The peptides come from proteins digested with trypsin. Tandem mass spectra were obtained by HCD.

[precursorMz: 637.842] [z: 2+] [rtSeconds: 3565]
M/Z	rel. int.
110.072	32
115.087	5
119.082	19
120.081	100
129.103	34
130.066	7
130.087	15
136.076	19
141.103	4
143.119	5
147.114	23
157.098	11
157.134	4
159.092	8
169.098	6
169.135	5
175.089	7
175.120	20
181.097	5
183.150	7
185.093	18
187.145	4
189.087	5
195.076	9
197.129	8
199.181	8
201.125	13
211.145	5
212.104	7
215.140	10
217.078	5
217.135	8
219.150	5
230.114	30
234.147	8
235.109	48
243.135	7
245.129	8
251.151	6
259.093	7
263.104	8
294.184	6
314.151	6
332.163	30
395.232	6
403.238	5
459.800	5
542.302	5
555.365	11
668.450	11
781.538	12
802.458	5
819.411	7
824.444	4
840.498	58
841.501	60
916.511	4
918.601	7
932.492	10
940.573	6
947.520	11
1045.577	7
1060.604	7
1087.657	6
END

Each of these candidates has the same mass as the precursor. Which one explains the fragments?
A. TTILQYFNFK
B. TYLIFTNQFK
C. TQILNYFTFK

Candidate C. How many b and y ions does each candidate match? 2 for A, 2 for B and 8 for C.

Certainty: 0.99
Peak labels: 147.114 -> y1 +K, 294.184 -> y2 +F, 395.232 -> y3 +T, 542.302 -> y4 +F, 819.411 -> y6 +NY, 932.492 -> y7 +L, 1045.577 -> y8 +I, 230.114 -> b2 +TQ, 129.103 -> y1-H2O, 130.087 -> y1-NH3, 212.104 -> b2-H2O, 120.081 -> Imm-F, 136.076 -> Imm-Y